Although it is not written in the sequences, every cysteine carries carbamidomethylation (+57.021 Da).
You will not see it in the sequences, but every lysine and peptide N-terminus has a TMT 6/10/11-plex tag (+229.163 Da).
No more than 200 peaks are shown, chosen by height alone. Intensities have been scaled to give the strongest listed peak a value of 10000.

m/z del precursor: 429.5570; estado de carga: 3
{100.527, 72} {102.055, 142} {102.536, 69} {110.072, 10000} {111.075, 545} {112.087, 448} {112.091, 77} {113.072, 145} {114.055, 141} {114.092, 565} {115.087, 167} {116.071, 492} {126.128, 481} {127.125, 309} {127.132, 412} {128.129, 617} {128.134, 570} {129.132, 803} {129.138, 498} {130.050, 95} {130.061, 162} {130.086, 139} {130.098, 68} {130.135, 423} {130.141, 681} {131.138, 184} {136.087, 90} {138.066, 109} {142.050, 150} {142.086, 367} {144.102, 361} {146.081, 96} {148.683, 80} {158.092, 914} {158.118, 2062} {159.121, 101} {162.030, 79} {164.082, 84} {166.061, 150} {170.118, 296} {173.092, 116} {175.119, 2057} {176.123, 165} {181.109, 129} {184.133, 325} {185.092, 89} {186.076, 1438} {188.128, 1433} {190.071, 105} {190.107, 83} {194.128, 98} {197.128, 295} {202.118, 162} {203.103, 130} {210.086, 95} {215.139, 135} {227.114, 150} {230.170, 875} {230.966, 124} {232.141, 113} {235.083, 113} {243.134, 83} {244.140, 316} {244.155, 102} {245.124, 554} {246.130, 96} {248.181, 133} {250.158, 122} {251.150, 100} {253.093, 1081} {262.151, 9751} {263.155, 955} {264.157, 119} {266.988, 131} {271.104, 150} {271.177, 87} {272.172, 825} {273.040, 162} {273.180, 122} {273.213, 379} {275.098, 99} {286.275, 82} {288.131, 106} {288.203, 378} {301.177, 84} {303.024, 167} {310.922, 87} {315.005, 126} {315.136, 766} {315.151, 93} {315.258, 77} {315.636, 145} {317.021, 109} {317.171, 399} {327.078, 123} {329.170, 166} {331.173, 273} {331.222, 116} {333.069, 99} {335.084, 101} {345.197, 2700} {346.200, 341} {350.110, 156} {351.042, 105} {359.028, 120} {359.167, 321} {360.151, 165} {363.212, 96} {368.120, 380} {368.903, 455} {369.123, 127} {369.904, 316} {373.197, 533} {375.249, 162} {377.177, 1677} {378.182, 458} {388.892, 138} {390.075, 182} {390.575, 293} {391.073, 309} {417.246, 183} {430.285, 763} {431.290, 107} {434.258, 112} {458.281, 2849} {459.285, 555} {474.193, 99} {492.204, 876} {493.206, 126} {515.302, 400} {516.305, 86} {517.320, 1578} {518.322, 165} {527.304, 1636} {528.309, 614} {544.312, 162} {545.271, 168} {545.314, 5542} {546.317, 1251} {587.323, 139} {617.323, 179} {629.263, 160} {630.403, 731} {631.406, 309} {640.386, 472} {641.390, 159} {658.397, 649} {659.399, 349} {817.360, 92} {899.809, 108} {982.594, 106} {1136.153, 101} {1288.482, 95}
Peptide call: DLSIHDN[Deamidated]SR
How sure: almost certain
Modified residues: deamidation on N7; Calculated monoisotopic mass: 1285.6465 Da; Share of listed intensity explained: 72%; Bonds covered: 8 of 8; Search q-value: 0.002; Protein match: Protein unc-45 homolog B (Unc45b, Q8CGY6); Position in protein: 311-319; Neutral mass: 1285.649 Da; Order not shown by the fragments: none
Marked peaks:
imm. H 110.072
imm. H iso1 111.075
imm. R-NH3 112.087
reporter 126.128
reporter 127.125
reporter 127.132
reporter 128.129
reporter 128.134
reporter 129.132
reporter 129.138
reporter 130.135
reporter 130.141
reporter 131.138
y1-NH3 158.092
y1 175.119
y1 iso1 176.123
tag ion 230.170
y2-H2O 244.140
y2-NH3 245.124
y2-NH3 iso1 246.130
internal IH 251.150
internal HD 253.093
y2 262.151
y2 iso1 263.155
y2 iso2 264.157
y5++ 315.136
y5++ iso1 315.636
b1 345.197
b1 iso1 346.200
y3-H2O 359.167
y3-NH3 360.151
internal HDN[Deamidated] 368.120
internal HDN[Deamidated] iso1 369.123
y3 377.177
y3 iso1 378.182
b2 458.281
b2 iso1 459.285
y4-H2O 474.193
y4 492.204
y4 iso1 493.206
a3 517.320
a3 iso1 518.322
b3-H2O 527.304
b3-H2O iso1 528.309
b3 545.314
b3 iso1 546.317
y5 629.263
a4 630.403
a4 iso1 631.406
b4-H2O 640.386
b4-H2O iso1 641.390
b4 658.397
b4 iso1 659.399

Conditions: Species sampled: Mus musculus. Sample details: strain: C57BL/6 background; material: tibialis anterior muscle; health: mixed: healthy and Duchenne muscular dystrophy models; multiplexed genotypes: wild type, mdx, mdx52 (3 mice each); fraction: IEF fraction 22. Proteolysis: trypsin. The peptide ions were fragmented by HCD; the mass spectrometer was Q Exactive.